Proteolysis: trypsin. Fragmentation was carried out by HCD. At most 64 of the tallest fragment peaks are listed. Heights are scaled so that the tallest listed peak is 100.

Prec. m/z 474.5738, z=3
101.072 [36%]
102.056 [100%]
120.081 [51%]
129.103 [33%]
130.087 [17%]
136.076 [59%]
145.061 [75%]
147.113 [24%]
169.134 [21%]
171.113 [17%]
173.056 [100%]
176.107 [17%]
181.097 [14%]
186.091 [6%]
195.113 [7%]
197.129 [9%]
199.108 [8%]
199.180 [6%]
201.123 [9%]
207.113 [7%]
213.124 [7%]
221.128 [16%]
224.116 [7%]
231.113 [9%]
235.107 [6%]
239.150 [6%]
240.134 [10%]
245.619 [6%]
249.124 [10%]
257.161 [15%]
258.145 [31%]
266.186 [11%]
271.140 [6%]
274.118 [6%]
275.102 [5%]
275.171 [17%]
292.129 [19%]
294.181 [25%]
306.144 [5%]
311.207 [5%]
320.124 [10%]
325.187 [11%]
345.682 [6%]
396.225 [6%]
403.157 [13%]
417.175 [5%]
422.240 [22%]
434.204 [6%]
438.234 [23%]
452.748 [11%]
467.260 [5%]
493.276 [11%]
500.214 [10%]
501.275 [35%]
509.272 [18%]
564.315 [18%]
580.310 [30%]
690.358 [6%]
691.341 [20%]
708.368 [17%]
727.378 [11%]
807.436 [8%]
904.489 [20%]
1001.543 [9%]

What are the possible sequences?
(+43.01)-EFTPPVQAAYQK (0.99)

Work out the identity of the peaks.
E immonium = 102.056 | b1 = 173.056 | a1 = 145.061 | Y immonium = 136.076 | F immonium = 120.081 | Q immonium = 101.072 | y9^2 = 501.275 | y1-18 = 129.103 | y2-17 = 258.145 | y5 = 580.310 | internal-PPV = 294.181 | y1 = 147.113 | y3 = 438.234 | internal-PPVQ = 422.240 | internal-PV-28 = 169.134 | y8 = 904.489 | y6-17 = 691.341 | a2 = 292.129 | y4 = 509.272 | internal-PPVQAA = 564.315 | y1-17 = 130.087 | y6 = 708.368 | internal-TP-28 = 171.113 | y2 = 275.171 | internal-FT-28 = 221.128 | y2-18 = 257.161 | internal-TP-18 = 181.097 | internal-PVQ = 325.187 | internal-PPVQA = 493.276 | y8^2 = 452.748 | b2 = 320.124 | b4-18 = 500.214 | internal-FT = 249.124 | internal-FT-18 = 231.113 | y9 = 1001.543 | internal-PV = 197.129 | internal-TP = 199.108 | y7 = 807.436 | internal-PP = 195.113 | internal-AY-28 = 207.113 | internal-AY = 235.107 | internal-PVQA = 396.225 | internal-QAA = 271.140 | internal-QAAY = 434.204 | internal-AAY = 306.144 | internal-PVQAA = 467.260

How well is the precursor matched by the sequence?
A theoretical m/z of 474.5735 puts the error at +0.6 ppm.

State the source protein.
Hemoglobin subunit beta (HBB, P68871), residues 122 to 133.

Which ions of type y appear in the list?
y1, y2, y3, y4, y5, y6, y7, y8 and y9.

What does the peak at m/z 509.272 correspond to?
The ion y4 gives the peak at m/z 509.272; it corresponds to the last 4 residues (AYQK), charge 1+.